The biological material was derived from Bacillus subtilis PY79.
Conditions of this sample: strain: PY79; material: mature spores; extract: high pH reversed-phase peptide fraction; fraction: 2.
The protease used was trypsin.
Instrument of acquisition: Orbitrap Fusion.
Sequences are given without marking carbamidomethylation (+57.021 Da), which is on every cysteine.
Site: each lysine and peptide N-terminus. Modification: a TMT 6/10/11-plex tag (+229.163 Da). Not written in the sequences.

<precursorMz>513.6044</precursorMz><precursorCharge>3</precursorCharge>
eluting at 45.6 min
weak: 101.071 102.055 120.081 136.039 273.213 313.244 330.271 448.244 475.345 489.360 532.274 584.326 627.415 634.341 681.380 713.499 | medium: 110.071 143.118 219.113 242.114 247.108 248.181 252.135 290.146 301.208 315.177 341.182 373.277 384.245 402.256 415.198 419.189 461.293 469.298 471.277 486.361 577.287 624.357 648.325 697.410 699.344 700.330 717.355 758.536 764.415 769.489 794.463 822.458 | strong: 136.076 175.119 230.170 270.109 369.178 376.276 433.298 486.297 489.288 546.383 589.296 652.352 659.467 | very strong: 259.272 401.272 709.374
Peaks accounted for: y1 +R at 175.119 | y2 +D at 290.146 | y3 +E at 419.189 | y4 +I at 532.274 | y5 +G at 589.296 | y6 +Q at 717.355 | b1 +A at 301.208 | b2 +T at 402.256 | b3 +S at 489.288 | b4 +Y at 652.352 | b5 +G at 709.374 | b6 +I at 822.458 | y6-H2O at 699.344 | y6-NH3 at 700.330 | b2-H2O at 384.245 | b3-H2O at 471.277 | b4-H2O at 634.341 | a1 at 273.213 | a3 at 461.293 | a4 at 624.357 | a5 at 681.380 | a6 at 794.463 | imm. Q at 101.071 | imm. E at 102.055 | imm. Y at 136.076 | tag ion at 230.170
Best candidate: ATSYGIQGIEDR 99%
Modified residues: only the fixed ones
Calculated monoisotopic mass: 1537.7939 Da
Error: -1.7 ppm
Matched intensity: 42%
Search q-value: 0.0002
Organism: Bacillus subtilis
Neutral mass: 1537.791 Da